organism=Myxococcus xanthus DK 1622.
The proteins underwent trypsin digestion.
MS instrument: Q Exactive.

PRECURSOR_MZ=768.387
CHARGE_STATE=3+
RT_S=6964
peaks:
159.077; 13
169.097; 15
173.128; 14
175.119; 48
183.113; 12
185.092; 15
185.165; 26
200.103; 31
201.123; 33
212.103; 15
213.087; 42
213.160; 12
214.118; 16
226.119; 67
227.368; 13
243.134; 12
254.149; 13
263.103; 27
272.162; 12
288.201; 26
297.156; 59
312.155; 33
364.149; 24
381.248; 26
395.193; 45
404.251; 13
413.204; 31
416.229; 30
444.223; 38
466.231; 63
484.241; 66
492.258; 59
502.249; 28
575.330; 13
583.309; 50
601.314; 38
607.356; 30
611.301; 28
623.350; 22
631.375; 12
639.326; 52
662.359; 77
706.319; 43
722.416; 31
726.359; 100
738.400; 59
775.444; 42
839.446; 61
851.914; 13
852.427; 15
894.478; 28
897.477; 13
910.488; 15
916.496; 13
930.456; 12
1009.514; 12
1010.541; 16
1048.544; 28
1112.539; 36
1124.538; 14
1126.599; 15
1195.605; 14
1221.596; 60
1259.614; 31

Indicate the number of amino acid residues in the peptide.
Residues: 22.

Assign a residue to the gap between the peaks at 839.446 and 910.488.
Gap 71.042: alanine (A), residue mass 71.037.

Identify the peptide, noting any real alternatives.
ETVTAVPGAAFFDSALSFGM[+15.9949]IR (99%)

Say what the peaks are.
- 726.359: y_6
- 662.359: y_6-CH4SO
- 226.119: PGA internal
- 484.241: b_5-H2O
- 839.446: y_7
- 297.156: PGAA internal
- 492.258: y_4
- 639.326: y_5
- 583.309: b_6-H2O
- 175.119: y_1
- 775.444: y_7-CH4SO
- 213.087: b_2-H2O
- 601.314: b_6
- 444.223: PGAAF internal
- 1112.539: y_10
- 312.155: b_3-H2O
- 1259.614: y_11
- 200.103: GAA internal
- 413.204: b_4-H2O
- 1048.544: y_10-CH4SO
- 502.249: b_5
- 288.201: y_2
- 910.488: y_8
- 1195.605: y_11-CH4SO
- 897.477: b_10
- 254.149: VPG internal
- 575.330: y_5-CH4SO
- 851.914: y_16++
- 272.162: VTA internal

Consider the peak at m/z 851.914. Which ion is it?
At m/z 851.914: y_16++, corresponding to the last 16 residues (PGAAFFDSALSFGMIR), charge 2+.

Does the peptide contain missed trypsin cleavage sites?
None present.